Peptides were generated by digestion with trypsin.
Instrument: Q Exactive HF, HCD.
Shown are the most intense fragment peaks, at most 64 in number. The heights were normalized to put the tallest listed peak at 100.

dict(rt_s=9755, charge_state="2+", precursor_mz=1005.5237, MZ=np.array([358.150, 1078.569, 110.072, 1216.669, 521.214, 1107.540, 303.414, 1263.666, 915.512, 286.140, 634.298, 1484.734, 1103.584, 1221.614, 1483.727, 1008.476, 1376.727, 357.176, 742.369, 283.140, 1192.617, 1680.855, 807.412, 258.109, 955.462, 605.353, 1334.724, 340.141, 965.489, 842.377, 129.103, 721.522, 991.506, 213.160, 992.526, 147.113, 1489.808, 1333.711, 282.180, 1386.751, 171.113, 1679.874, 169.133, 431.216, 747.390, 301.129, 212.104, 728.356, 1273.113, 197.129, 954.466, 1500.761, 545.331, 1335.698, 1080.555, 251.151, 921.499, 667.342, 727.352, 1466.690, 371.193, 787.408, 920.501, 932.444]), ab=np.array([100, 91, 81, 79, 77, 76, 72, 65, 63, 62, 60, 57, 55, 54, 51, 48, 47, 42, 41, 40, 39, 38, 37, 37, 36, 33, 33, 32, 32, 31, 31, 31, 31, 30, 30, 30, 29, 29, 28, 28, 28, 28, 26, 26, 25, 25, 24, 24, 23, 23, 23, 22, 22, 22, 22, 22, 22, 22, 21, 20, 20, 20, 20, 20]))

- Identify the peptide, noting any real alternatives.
  GYHYIIANLGFTDGDLLK (99%)

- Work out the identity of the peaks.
  - 147.113: y1
- 545.331: y5
- 965.489: y9
- 1078.569: y10
- 1192.617: y11
- 1263.666: y12
- 1376.727: y13
- 1489.808: y14
- 358.150: b3
- 521.214: b4
- 634.298: b5
- 747.390: b6
- 129.103: y1-H2O
- 340.141: b3-H2O
- 667.342: b12-NH3^2
- 110.072: immonium H
Probable second peptide in the scan: VADALTNAVAHVDDM(ox)PNALSALSDLHAHK, charge 3, m/z 1004.83; its peaks: b2 171.113, b3 286.140, b4 357.176, y5 605.353, y7 807.412